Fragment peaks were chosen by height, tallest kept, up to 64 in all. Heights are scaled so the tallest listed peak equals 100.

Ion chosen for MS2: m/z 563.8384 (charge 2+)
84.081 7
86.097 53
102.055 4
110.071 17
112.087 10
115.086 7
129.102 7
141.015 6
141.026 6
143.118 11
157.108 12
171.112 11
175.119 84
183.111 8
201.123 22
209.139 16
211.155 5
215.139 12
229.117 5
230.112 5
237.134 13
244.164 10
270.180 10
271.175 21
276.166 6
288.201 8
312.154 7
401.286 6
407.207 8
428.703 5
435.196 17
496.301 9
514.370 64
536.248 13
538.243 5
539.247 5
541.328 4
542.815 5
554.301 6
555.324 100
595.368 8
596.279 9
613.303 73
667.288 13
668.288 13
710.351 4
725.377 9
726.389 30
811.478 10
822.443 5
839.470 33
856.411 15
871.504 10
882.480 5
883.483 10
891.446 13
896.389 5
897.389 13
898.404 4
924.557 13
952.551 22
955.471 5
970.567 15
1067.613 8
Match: RVNQDLIIR
How sure: 0.99
Mods: none
Formula: C48H87N17O14
Calculated monoisotopic mass: 1125.6618 Da
Precursor error: +0.4 ppm
Share of listed intensity explained: 59%
From protein: asparaginase (BATR1942_10075, A0ABM5LYI0)
Position in protein: 280-288
Species: Bacillus atrophaeus
Precursor neutral mass: 1125.662 Da
Ions assigned:
m/z 86.097: imm. L/I
m/z 112.087: imm. R-NH3
m/z 157.108: y1-H2O
m/z 175.119: y1
m/z 271.175: y2-NH3
m/z 288.201: y2
m/z 401.286: y3
m/z 514.370: y4
m/z 555.324: precursor-NH3²⁺
m/z 596.279: b5-NH3
m/z 613.303: b5
m/z 726.389: b6
m/z 811.478: a7
m/z 822.443: b7-NH3
m/z 839.470: b7
m/z 871.504: y7
m/z 924.557: a8
m/z 952.551: b8
m/z 970.567: y8
Looks chimeric with: EVTQEMMTR (2+, m/z 562.76): b2 229.117, y2 276.166, y3 407.207, y4 538.243, y5 667.288, y7 896.389

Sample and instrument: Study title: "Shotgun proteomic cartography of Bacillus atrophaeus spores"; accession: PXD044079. Derived from Bacillus atrophaeus ATCC 9372. Experimental condition: strain: ATCC 9372; material: spores; extract: SDS-PAGE single band, trypsin digest. The peptides come from proteins digested with trypsin. Measurements were performed with Q Exactive HF as the instrument.